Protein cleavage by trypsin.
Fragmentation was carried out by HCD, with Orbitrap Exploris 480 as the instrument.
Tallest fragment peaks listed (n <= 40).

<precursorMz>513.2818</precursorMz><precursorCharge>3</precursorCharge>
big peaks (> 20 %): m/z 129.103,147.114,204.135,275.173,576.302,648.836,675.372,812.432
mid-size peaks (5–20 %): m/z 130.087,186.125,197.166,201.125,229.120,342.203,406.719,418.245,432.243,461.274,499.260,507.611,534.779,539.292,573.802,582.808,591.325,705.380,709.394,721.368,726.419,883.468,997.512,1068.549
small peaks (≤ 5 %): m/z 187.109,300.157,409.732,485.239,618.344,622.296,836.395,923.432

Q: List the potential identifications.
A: KLDLANAHVDSVAGK
Confidence: confident, 99%
Runners-up: n/a

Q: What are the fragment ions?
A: 129.10 (y1-H2O) | 130.09 (y1-NH3) | 147.11 (y1) | 186.13 (y2-H2O) | 187.11 (y2-NH3) | 201.13 (internal-LD-CO) | 204.14 (y2) | 229.12 (internal-LD) | 275.17 (y3) | 300.16 (internal-DLA) | 342.20 (internal-LDL) | 406.72 (y8 2+) | 432.24 (b8 2+) | 461.27 (y5) | 499.26 (y10 2+) | 507.61 (prec-NH3 3+) | 534.78 (y11 2+) | 539.29 (b10 2+) | 573.80 (b11-H2O 2+) | 576.30 (y6) | 582.81 (b11 2+) | 591.33 (y12 2+) | 648.84 (y13 2+) | 675.37 (y7) | 705.38 (y14 2+) | 709.39 (b7-NH3) | 726.42 (b7) | 812.43 (y8) | 883.47 (y9) | 997.51 (y10) | 1068.55 (y11)

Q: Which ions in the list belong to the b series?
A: b7, b8, b10 and b11.

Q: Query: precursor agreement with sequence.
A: The mass error is -1.6 ppm, as the calculated m/z is 513.2826.

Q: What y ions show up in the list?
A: y1, y2, y3, y5, y6, y7, y8, y9, y10, y11, y12, y13 and y14.